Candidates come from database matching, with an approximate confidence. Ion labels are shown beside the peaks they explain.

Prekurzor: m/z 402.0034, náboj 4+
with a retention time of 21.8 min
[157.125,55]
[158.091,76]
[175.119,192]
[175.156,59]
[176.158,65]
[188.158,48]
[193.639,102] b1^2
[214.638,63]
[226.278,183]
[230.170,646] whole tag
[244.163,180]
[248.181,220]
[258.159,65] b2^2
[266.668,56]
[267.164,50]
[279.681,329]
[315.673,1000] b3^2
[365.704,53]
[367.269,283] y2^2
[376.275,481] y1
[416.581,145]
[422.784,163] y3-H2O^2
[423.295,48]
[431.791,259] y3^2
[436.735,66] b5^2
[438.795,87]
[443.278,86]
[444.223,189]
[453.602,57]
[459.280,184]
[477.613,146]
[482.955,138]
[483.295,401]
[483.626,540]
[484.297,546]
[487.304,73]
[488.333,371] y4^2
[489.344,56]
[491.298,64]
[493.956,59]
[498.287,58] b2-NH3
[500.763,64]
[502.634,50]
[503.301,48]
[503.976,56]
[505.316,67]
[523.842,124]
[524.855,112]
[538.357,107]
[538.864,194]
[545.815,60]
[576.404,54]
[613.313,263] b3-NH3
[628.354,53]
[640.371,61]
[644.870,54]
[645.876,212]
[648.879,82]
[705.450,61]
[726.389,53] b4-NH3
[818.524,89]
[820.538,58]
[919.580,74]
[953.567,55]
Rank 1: (+229.16)-REDLEK(+229.16)K(+229.16)
Conf.: 0.99
Calculated monoisotopic mass: 1603.9866 Da | Explained intensity: 38% | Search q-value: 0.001 | Order not fixed by the main ion series: none

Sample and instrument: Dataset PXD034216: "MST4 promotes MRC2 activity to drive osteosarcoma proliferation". The sample is from Homo sapiens. Sample conditions: strain: SaOS-2; material: osteosarcoma cells; tmt mix: MST4 overexpression and empty vector control, three replicates each. The protease used was trypsin. Acquired on Orbitrap Fusion with HCD.